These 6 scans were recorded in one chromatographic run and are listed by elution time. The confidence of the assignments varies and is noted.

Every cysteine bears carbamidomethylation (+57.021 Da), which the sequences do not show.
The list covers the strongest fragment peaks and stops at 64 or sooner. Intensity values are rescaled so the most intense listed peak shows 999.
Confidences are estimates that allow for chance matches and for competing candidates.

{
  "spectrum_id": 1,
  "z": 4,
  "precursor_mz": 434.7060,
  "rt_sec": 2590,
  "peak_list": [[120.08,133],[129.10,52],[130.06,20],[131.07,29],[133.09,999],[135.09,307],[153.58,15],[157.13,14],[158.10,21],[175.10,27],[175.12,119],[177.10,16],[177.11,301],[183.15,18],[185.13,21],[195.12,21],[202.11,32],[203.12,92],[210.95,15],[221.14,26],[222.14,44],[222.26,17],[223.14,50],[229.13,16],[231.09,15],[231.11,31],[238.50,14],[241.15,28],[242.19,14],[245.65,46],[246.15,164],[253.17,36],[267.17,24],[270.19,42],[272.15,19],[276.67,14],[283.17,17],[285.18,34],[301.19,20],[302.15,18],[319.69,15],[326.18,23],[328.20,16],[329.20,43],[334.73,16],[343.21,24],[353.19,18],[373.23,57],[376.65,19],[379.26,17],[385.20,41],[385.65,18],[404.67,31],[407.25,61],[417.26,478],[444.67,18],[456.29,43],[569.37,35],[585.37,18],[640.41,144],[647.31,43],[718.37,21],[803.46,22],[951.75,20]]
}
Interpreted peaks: none made
Putative peptide: no confident match
Neutral mass: 1734.795 Da

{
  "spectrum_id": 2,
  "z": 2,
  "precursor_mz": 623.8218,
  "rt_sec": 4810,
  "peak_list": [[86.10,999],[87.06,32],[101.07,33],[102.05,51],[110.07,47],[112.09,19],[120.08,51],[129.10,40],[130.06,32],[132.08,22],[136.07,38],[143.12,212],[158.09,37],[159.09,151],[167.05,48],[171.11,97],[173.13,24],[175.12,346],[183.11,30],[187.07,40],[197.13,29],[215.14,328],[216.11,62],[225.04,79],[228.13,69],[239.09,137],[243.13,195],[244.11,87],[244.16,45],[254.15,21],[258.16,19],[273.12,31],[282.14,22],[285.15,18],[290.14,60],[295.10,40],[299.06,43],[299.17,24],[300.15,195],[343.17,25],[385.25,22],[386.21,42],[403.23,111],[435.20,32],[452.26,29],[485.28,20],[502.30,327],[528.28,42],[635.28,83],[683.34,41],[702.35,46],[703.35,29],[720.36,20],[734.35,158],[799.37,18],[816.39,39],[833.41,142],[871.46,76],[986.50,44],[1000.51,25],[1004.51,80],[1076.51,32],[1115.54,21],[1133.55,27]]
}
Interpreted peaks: none made
Putative peptide: unassigned
Neutral mass: 1245.629 Da

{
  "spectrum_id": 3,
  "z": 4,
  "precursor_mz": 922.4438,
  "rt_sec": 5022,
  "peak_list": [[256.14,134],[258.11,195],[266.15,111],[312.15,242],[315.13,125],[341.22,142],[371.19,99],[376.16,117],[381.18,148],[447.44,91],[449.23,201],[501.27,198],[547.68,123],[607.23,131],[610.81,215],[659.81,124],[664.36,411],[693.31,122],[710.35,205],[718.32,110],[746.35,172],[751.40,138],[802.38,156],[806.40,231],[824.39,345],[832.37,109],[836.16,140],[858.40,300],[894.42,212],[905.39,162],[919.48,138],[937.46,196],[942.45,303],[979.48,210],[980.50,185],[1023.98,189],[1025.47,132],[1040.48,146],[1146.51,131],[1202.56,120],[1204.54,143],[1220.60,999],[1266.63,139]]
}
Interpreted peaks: none made
Putative peptide: unassigned
Neutral mass: 3685.746 Da

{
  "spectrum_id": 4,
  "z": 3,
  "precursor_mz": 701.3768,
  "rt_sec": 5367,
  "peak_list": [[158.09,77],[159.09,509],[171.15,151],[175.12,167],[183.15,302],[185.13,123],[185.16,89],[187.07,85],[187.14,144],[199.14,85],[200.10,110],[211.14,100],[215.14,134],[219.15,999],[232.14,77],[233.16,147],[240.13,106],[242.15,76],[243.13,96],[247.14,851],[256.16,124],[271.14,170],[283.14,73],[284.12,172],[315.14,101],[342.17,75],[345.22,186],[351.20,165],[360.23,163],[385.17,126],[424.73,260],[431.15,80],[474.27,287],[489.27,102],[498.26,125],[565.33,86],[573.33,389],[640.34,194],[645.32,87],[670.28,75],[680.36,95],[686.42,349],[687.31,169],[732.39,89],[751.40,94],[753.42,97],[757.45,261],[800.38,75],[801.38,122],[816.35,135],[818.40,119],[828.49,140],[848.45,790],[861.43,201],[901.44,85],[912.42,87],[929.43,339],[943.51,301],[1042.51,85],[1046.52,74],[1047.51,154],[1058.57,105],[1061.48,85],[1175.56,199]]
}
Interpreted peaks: none made
Putative peptide: unassigned
Neutral mass: 2101.109 Da

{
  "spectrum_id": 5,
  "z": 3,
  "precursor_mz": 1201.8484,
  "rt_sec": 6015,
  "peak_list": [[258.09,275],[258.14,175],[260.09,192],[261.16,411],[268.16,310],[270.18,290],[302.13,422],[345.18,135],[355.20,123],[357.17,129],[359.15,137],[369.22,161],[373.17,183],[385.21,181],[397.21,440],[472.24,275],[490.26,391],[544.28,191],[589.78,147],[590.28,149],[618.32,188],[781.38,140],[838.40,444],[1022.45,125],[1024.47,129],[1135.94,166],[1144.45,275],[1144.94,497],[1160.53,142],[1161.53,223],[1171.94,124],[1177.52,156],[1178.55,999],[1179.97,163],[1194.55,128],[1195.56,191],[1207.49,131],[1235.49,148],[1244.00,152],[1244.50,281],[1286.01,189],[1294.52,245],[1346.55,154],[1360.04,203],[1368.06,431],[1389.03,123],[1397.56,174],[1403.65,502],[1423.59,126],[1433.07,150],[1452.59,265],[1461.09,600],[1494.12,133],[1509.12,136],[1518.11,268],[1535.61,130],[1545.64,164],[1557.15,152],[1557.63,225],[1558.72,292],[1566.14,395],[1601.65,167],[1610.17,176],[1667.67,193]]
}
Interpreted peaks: none made
Putative peptide: unassigned
Neutral mass: 3602.523 Da

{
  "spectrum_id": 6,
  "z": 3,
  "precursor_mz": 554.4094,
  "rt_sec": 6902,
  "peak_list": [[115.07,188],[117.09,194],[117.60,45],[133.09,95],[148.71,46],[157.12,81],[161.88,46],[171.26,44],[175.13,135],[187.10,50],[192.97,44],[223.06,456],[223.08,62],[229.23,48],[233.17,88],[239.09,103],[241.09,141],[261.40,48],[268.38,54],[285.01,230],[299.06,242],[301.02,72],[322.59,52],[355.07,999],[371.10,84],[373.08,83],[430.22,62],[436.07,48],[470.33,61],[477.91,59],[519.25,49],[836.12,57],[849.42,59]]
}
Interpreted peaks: none made
Putative peptide: no confident match
Neutral mass: 1660.206 Da

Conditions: The biological source of the sample is Nitrospira moscoviensis. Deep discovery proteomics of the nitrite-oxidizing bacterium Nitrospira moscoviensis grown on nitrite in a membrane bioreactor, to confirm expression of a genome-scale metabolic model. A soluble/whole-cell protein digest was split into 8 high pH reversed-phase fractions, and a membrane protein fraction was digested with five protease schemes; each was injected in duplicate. Sample details: run type: fraction series; strain: M-1; genome: NZ_CP011801.1; material: cells; medium: NOB mineral salts medium with nitrite; setting: membrane bioreactor, steady state; extract: soluble protein fraction, high pH reversed-phase fractionated; fraction: high pH fraction 6. Digestion of the proteins employed trypsin. The mass spectrometer used for acquisition was Q Exactive.